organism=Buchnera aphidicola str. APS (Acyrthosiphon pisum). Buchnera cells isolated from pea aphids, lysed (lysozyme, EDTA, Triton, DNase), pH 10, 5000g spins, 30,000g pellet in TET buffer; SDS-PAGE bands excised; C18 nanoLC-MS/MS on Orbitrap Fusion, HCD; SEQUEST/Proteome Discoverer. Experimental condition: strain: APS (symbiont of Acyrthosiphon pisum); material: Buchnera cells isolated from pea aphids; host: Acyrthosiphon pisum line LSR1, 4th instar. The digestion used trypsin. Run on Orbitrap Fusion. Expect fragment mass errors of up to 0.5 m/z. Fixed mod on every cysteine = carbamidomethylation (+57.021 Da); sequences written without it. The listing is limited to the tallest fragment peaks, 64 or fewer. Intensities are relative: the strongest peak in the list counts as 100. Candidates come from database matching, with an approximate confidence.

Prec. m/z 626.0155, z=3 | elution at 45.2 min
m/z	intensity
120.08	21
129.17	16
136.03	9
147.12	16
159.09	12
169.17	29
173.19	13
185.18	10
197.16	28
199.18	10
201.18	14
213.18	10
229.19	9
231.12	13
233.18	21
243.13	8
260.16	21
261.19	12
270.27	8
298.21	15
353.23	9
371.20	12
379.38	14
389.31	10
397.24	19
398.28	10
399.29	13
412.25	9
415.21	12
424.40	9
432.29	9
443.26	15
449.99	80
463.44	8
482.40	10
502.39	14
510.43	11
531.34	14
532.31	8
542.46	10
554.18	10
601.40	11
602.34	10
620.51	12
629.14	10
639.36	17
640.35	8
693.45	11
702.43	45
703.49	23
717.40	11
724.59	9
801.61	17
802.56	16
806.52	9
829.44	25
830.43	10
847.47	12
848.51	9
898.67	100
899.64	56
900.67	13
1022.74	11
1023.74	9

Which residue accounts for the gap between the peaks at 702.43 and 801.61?
That is a gap of 99.18, so it matches valine (V) (residue mass 99.07).

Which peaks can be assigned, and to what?
898.67,y8
449.99,y8^2
899.64,y8 iso1
702.43,y6
703.49,y6 iso1
120.08,imm F
260.16,y2
233.18,a2
801.61,y7
147.12,y1
129.17,y1-H2O
502.39,y4
601.40,y5
693.45,y13^2
629.14,y12^2
389.31,y3
424.40,b8-H2O^2
243.13,b2-H2O or y2-NH3

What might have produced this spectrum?
IFTEEGTSIPVTVIELK, 0.99

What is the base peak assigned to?
At m/z 898.67 the ion is y8, which denotes the last 8 residues (PVTVIELK), charge 1+.

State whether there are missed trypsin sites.
None.

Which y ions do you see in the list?
y1, y2, y3, y4, y5, y6, y7, y8, y12 and y13.